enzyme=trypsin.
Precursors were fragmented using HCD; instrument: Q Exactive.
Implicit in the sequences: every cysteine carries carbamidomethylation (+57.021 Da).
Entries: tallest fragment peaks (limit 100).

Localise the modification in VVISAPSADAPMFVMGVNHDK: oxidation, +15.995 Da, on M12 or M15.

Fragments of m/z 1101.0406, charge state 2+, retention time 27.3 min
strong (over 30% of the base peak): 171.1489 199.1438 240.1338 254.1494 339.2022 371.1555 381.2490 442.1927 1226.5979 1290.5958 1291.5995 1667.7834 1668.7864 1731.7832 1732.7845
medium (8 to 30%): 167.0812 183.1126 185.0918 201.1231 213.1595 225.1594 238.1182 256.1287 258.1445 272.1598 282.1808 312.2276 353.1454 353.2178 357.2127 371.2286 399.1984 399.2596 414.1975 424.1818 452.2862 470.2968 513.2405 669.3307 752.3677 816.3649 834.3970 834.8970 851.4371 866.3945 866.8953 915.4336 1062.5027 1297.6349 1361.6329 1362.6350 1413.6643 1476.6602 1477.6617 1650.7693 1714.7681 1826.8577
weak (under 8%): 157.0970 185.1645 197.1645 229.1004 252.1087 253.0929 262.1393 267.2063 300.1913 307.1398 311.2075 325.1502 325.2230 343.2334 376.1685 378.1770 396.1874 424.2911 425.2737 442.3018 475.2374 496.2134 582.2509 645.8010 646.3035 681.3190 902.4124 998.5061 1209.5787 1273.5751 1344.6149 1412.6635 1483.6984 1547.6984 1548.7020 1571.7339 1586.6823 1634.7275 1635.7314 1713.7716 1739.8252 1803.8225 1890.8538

The modification must be on M15, not on M12, to fit y7 at 816.3649, y8 at 915.4336 and y9 at 1062.5027. The modification sits at M15, so the peptide is VVISAPSADAPMFVM[Oxidation]GVNHDK.

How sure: very high, 99%
Matched peaks: 262.1393 y2; 399.1984 y3; 513.2405 y4; 669.3307 y6; 816.3649 y7; 915.4336 y8; 1062.5027 y9; 1290.5958 y11; 645.8010 y11 2+; 1361.6329 y12; 681.3190 y12 2+; 1476.6602 y13; 1547.6984 y14; 1634.7275 y15; 1731.7832 y16; 866.3945 y16 2+; 199.1438 b2; 312.2276 b3; 399.2596 b4; 470.2968 b5; 496.2134 y4-NH3; 752.3677 y7-CH4SO; 851.4371 y8-CH4SO; 998.5061 y9-CH4SO; 1226.5979 y11-CH4SO; 1273.5751 y11-NH3; 1297.6349 y12-CH4SO; 1344.6149 y12-NH3; 1412.6635 y13-CH4SO; 1483.6984 y14-CH4SO; 1667.7834 y16-CH4SO; 1713.7716 y16-H2O; 1714.7681 y16-NH3; 834.3970 y16-CH4SO 2+; 381.2490 b4-H2O; 452.2862 b5-H2O; 171.1489 a2; 442.3018 a5; 238.1182 internal SAP-H2O; 254.1494 internal ISA-H2O; 256.1287 internal SAP; 272.1598 internal ISA; 282.1808 internal VIS-H2O; 300.1913 internal VIS; 371.1555 internal PSAD; 371.2286 internal VISA; 376.1685 internal PMF; 442.1927 internal PSADA; 475.2374 internal PMFV; 646.3035 y11 2+ M+1; 834.8970 y16-CH4SO 2+ M+1; 866.8953 y16 2+ M+1; 1291.5995 y11 M+1; 1362.6350 y12 M+1; 1413.6643 y13-CH4SO M+1; 1477.6617 y13 M+1; 1548.7020 y14 M+1; 1635.7314 y15 M+1; 1668.7864 y16-CH4SO M+1; 1732.7845 y16 M+1